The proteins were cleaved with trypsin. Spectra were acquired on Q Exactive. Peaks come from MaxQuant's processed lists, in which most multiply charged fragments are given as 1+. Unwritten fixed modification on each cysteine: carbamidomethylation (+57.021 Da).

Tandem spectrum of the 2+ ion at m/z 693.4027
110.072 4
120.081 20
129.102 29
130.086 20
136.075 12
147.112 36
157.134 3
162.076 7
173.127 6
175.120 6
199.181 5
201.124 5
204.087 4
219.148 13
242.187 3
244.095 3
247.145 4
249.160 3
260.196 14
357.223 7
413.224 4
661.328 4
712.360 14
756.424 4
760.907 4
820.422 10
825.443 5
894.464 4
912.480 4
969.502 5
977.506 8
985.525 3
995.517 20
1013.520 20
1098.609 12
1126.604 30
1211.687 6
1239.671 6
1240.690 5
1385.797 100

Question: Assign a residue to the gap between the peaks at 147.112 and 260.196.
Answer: Subtraction gives 113.084, which matches the residue mass of leucine or isoleucine (L/I) (113.084).

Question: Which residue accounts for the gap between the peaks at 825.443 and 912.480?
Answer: The spacing comes out at 87.037. That corresponds to serine (S), residue mass 87.032.

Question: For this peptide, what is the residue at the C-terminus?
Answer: K = lysine.

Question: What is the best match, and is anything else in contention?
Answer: {"SIRPEEISTLIK": "secure, 99%"}

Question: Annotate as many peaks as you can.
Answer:
m/z 147.112: y1 +K
m/z 260.196: y2 +I
m/z 201.124: b2 +SI
m/z 357.223: b3 +R
m/z 712.360: b6 +PEE
m/z 825.443: b7 +I
m/z 413.224: b7^2
m/z 912.480: b8 +S
m/z 1013.520: b9 +T
m/z 1126.604: b10 +L
m/z 129.102: y1-H2O
m/z 130.086: y1-NH3
m/z 242.187: y2-H2O
m/z 894.464: b8-H2O
m/z 995.517: b9-H2O
m/z 173.127: a2
m/z 985.525: a9
m/z 1098.609: a10
m/z 1385.797: prec

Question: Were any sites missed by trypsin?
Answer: Zero.